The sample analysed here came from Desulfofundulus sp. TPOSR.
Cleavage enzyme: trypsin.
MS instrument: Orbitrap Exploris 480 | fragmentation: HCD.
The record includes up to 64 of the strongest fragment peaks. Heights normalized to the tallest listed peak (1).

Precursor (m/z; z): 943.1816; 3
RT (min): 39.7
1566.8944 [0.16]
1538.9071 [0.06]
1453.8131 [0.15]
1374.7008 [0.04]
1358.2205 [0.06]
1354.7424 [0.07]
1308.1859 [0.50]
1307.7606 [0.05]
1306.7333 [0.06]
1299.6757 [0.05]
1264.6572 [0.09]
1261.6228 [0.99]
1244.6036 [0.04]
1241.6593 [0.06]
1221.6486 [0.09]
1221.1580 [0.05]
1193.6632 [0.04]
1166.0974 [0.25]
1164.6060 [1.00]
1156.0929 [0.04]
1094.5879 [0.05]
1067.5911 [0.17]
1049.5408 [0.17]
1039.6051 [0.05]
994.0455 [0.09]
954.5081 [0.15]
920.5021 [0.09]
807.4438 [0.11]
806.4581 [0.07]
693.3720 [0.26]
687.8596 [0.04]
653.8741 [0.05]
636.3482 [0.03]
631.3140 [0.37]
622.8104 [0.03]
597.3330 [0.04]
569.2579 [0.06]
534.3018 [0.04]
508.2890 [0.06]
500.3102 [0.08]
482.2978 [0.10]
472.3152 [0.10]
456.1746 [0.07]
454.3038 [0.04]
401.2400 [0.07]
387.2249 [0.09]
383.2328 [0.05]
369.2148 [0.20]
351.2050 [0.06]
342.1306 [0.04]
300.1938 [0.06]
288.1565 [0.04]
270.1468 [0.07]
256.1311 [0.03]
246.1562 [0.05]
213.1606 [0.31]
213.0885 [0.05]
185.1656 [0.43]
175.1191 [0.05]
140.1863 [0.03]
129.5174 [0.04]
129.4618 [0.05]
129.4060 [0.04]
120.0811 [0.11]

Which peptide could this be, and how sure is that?
IVSSLPEDRPVLFIPDENLGQYVAR (prob. 90%)

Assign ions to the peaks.
y1	175.1191
y2	246.1562
y4	508.2890
y5	636.3482
y6	693.3720
y7	806.4581
y8	920.5021
y9	1049.5408
y11	1261.6228
y11²⁺	631.3140
y12	1374.7008
y12²⁺	687.8596
y17²⁺	994.0455
y20²⁺	1164.6060
y21²⁺	1221.1580
y22²⁺	1264.6572
y23²⁺	1308.1859
b2	213.1606
b3	300.1938
b4	387.2249
b5	500.3102
b10	1094.5879
b11	1193.6632
b11²⁺	597.3330
b12	1306.7333
b12²⁺	653.8741
b13	1453.8131
b14	1566.8944
b17²⁺	954.5081
y11-NH3	1244.6036
y11-NH3²⁺	622.8104
y20-NH3²⁺	1156.0929
y23-NH3²⁺	1299.6757
b4-H2O	369.2148
b5-H2O	482.2978
a2	185.1656
a5	472.3152
a14	1538.9071
int(PD)	213.0885
int(SSL-H2O)	270.1468
int(SSL)	288.1565
int(PED)	342.1306
int(PDEN)	456.1746
int(PDENL)	569.2579
imm F	120.0811

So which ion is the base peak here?
That's y20²⁺ at m/z 1164.6060, in other words the last 20 residues (PEDRPVLFIPDENLGQYVAR), charge 2+.